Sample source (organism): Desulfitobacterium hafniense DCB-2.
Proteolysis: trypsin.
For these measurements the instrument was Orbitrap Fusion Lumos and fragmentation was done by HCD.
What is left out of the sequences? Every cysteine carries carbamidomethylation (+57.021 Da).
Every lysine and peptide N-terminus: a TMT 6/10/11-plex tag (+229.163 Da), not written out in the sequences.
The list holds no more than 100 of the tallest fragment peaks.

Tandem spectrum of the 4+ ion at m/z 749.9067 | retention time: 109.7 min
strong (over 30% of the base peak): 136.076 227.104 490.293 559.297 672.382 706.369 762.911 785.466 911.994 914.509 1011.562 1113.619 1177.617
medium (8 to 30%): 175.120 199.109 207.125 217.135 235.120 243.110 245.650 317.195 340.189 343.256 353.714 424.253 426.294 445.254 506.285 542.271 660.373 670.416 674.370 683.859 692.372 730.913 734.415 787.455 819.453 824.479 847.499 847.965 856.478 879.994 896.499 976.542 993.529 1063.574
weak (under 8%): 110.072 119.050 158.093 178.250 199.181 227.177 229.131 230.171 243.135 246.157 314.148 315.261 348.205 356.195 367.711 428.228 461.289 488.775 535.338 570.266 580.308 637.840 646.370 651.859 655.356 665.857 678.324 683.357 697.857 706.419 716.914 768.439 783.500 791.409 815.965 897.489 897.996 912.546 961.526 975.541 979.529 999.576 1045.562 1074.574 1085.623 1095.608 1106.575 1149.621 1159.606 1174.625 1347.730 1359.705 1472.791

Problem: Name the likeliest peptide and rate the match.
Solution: LM(+15.99)PFIESNPHLLGQYPEILNQAAR
Match confidence: 99%

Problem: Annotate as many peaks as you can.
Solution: 110.072 is H immonium | 136.076 is Y immonium | 158.093 is y1-NH3 | 175.120 is y1 | 199.109 is internal PE-CO | 199.181 is internal LL-CO | 207.125 is internal PH-CO | 227.104 is internal PE | 227.177 is internal LL | 229.131 is y2-NH3 | 230.171 is tag ion | 235.120 is internal PH | 243.110 is internal NQ | 243.135 is internal IE | 246.157 is y2 | 314.148 is internal NQA | 315.261 is a1 | 317.195 is y3 | 340.189 is internal PEI | 343.256 is b1 | 348.205 is internal PHL | 356.195 is internal LNQ | 426.294 is b2-CH4SO | 428.228 is y4-NH3 | 445.254 is y4 | 461.289 is internal PHLL | 490.293 is b2 | 506.285 is y9++ | 542.271 is y5-NH3 | 559.297 is y5 | 646.370 is internal PHLLGQ | 655.356 is y6-NH3 | 670.416 is b4-CH4SO | 672.382 is y6 | 697.857 is b10-NH3++ | 706.369 is b10++ | 706.419 is a4 | 734.415 is b4 | 762.911 is b11++ | 768.439 is y7-NH3 | 783.500 is b5-CH4SO | 785.466 is y7 | 819.453 is b12++ | 847.499 is b5 | 847.965 is b13++ | 896.499 is y8-H2O | 897.489 is y8-NH3 | 911.994 is b14++ | 912.546 is b6-CH4SO | 914.509 is y8 | 976.542 is b6 | 993.529 is b15++ | 999.576 is b7-CH4SO | 1011.562 is y9 | 1045.562 is b7-H2O | 1063.574 is b7 | 1106.575 is b17++ | 1113.619 is b8-CH4SO | 1149.621 is a8 | 1159.606 is b8-H2O | 1174.625 is y10 | 1177.617 is b8 | 1347.730 is b10-CH4SO | 1359.705 is y12 | 1472.791 is y13

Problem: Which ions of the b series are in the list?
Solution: b1, b2, b4, b5, b6, b7, b8, b10, b11, b12, b13, b14, b15 and b17.

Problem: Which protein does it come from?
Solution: Electron-transferring-flavoprotein dehydrogenase (Dhaf_2774, B8FX79), residues 365 to 388.

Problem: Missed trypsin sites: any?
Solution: No.

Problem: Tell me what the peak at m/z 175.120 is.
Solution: What appears at m/z 175.120 is y1, namely the last residue (R), charge 1+.